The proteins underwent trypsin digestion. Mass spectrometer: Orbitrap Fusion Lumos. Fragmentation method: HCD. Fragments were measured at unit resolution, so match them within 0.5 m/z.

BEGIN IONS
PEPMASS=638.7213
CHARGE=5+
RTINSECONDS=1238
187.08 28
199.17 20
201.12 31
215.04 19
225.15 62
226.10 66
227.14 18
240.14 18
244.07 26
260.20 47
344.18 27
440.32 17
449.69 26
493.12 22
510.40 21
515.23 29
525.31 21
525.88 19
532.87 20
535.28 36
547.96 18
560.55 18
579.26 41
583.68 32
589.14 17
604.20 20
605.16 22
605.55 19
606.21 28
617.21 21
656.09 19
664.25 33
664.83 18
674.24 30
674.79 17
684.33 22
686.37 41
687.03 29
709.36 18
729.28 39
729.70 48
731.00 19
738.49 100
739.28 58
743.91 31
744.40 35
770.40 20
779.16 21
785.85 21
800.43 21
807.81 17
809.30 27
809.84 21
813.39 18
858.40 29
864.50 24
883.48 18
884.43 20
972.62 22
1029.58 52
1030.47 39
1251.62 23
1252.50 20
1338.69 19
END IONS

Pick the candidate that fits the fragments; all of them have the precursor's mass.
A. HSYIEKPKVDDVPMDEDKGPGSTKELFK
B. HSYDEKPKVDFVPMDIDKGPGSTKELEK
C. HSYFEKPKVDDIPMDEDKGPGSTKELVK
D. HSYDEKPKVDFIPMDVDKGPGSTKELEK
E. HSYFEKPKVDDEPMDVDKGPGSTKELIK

HSYFEKPKVDDEPMDVDKGPGSTKELIK, candidate E. Matched b and y ions: 6 for A, 8 for B, 10 for C, 8 for D and 21 for E.

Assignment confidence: confident
Fragment assignments:
- b12(2+), 738.49
- b2, 225.15
- y10, 1029.58
- y2, 260.20
- y11(2+), 579.26
- y10 M+1, 1030.47
- b4, 535.28
- y14(2+), 744.40
- b5, 664.25
- b11(2+), 674.24
- y16(2+) or y8-NH3, 858.40
- y15(2+), 809.30
- y9, 972.62